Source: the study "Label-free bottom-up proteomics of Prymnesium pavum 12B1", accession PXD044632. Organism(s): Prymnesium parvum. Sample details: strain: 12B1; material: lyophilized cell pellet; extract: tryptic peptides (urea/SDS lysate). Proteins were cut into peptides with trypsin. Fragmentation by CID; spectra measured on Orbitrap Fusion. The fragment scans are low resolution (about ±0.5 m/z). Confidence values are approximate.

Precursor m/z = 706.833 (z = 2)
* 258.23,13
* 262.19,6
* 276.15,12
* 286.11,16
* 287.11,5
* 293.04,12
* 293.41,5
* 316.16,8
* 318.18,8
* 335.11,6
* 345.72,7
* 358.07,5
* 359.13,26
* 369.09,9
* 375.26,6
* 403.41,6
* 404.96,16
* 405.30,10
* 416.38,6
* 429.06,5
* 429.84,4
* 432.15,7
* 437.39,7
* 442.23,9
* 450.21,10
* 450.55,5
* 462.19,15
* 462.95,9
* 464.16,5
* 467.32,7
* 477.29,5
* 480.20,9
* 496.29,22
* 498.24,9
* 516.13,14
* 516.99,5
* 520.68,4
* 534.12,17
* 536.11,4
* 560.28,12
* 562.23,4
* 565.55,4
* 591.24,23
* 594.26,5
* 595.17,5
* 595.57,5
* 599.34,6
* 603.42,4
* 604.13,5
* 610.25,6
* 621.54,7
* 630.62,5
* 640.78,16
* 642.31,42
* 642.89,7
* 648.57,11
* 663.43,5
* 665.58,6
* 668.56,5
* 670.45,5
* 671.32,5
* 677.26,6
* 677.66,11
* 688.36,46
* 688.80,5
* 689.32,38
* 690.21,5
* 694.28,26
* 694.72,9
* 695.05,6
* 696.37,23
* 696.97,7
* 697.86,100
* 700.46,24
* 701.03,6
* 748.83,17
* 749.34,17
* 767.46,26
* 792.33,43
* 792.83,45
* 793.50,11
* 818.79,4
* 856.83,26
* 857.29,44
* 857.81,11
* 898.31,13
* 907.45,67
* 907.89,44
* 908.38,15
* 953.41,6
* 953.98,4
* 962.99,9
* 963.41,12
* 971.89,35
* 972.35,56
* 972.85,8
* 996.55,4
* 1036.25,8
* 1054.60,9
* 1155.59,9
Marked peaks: 262.19 (y2), 359.13 (y3), 496.29 (y4), 696.37 (y6), 767.46 (y7), 953.41 (y9), 1155.59 (y11), 642.31 (y12^2), 258.23 (b2), 1054.60 (b10), 749.34 (y7-H2O), 442.23 (b4-H2O), 432.15 (a4), 697.86 (prec-H2O^2)
Likeliest peptide: EQDSSVATVHPDK
How sure: very strong
Explained intensity: 22%
Cleavages seen: 8 of 12
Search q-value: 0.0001
Protein: Vesicle-fusing ATPase (AB1Y20_005178, A0AB34J5U5)
Protein positions: 116-128
Order not fixed by the main ion series: D3-S4, S5-V6, T8-V9, D12-K13